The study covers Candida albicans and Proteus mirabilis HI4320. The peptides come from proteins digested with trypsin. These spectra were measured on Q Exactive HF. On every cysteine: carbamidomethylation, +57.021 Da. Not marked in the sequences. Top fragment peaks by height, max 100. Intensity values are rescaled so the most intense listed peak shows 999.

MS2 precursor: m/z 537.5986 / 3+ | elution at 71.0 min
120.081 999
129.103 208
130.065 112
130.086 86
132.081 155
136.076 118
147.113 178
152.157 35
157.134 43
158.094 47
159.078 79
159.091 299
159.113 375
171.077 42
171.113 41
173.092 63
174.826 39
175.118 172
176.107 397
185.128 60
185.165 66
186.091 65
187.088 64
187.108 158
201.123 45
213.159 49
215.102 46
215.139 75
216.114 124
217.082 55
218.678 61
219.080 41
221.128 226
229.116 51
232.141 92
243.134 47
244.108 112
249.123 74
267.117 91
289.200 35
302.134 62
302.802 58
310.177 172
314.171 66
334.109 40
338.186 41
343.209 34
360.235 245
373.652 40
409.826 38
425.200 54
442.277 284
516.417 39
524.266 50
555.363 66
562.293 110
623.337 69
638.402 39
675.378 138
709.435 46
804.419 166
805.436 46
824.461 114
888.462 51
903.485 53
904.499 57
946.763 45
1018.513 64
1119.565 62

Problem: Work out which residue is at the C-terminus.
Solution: Arginine, i.e. R.

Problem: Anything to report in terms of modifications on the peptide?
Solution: No, none to report.

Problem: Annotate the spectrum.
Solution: 120.081 = immonium F | 158.094 = y1-NH3 | 159.091 = immonium W | 175.118 = y1 | 221.128 = a2 | 232.141 = y2 | 249.123 = b2 | 343.209 = y3-NH3 | 360.235 = y3 | 562.293 = y5 | 675.378 = y6 | 804.419 = y7 | 903.485 = y8 | 1018.513 = y9 | 1119.565 = y10

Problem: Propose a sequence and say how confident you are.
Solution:
#1 FTGWTDVELSDKGR (very strong)

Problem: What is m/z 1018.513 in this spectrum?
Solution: m/z 1018.513 corresponds to y9, i.e. the last 9 residues (DVELSDKGR), charge 1+.

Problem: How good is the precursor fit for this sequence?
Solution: Theoretical m/z = 537.5985, thus error = +0.2 ppm.

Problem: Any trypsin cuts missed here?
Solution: 1; cleavage was missed after K12.

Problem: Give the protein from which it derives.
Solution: 2,3-bisphosphoglycerate-dependent phosphoglycerate mutase (gpmA, B4EST0, Proteus mirabilis), residues 22 to 35.